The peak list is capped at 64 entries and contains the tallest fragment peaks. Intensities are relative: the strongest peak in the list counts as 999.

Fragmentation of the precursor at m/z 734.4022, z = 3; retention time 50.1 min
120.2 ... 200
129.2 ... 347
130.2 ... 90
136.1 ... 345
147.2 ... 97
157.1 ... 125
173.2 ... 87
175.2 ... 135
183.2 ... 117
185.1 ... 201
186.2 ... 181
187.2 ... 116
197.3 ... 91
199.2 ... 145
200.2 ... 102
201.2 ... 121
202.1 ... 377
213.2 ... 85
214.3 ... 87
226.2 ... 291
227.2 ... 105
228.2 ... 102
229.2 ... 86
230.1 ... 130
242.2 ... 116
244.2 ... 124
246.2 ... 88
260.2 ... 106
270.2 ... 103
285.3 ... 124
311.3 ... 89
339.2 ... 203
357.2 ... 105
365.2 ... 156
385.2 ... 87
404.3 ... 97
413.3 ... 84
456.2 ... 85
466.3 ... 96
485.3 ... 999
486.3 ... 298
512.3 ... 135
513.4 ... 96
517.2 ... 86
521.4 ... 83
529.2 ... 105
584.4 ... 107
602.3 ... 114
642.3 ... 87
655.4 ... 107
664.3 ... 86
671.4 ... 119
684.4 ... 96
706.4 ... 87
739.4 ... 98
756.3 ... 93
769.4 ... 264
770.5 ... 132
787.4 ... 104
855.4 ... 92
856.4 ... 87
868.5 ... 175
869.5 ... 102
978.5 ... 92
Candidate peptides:
  SNYTAGKVGVENLVNAVPQLK	99%
Chemical formula: C97H161N27O31 | Bonds covered: 10 of 20 | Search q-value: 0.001 | Neutral mass: 2200.185 Da | Residues the ladder does not order: S1-N2, A5-L13, P18-Q19
Annotated peaks: y1-18 at 129.2, imm(Y) at 136.1, y1 at 147.2, b2-17 at 185.1, b2 at 202.1, y2-18 at 242.2, y2 at 260.2, b3 at 365.2, y7^2 at 385.2, b4 at 466.3, y4 at 485.3, y4 iso1 at 486.3, y5 at 584.4, y6 at 655.4, y7 at 769.4, y7 iso1 at 770.5, y8 at 868.5, y8 iso1 at 869.5

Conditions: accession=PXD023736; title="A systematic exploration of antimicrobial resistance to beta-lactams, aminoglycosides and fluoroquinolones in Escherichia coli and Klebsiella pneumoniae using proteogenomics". The sample analysed here came from Escherichia coli. Experimental condition: material: cell pellet; medium: Mueller-Hinton II broth; time: overnight culture. The peptides come from proteins digested with trypsin. Fragmentation by HCD; spectra measured on Orbitrap Fusion Lumos. Fragment masses are of low resolution, good to about 0.5 m/z.